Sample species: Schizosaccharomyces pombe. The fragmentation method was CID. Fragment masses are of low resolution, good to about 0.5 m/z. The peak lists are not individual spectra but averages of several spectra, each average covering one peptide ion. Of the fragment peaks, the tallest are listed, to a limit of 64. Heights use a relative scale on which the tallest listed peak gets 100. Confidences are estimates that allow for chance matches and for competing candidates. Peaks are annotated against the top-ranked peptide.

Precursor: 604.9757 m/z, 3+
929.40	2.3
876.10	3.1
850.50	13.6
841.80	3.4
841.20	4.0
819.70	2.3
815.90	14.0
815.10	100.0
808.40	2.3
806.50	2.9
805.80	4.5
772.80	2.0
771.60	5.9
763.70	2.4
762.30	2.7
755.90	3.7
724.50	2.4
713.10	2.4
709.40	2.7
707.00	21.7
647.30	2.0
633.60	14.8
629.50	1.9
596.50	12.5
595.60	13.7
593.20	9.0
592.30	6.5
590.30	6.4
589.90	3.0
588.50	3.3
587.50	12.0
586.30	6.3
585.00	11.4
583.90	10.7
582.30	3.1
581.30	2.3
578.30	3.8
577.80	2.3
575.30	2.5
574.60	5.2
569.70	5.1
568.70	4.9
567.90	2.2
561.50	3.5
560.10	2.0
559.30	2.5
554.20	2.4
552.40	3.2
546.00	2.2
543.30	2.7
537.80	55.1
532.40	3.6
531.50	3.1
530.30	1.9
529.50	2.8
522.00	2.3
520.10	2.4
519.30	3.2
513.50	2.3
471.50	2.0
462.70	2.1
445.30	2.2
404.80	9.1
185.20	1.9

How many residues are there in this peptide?
16 residues in total.

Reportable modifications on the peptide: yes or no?
No, none.

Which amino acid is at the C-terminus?
K, that is, lysine.

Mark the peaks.
y(7): 808.40
y(7) 2+: 404.80
y(9) 2+ +ND: 519.30
y(10) 2+ +E: 583.90
y(11) 2+ +V: 633.60
y(12) 2+ +F: 707.00
y(13) 2+ +E: 771.60
y(14) 2+ +S: 815.10
y(15) 2+ +A: 850.50
b(2) +LA: 185.20
b(6): 647.30
y(14)-H2O 3+: 537.80

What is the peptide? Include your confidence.
LASEFVENDPNHLLSK
Confidence in the match: near certain
Competing matches: none

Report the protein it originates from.
Uncharacterized protein C1739.04c (SPCC1739.04c, O74466), residues 56 to 71.

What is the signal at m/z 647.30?
m/z 647.30 is b(6): the first 6 residues (LASEFV), charge 1+.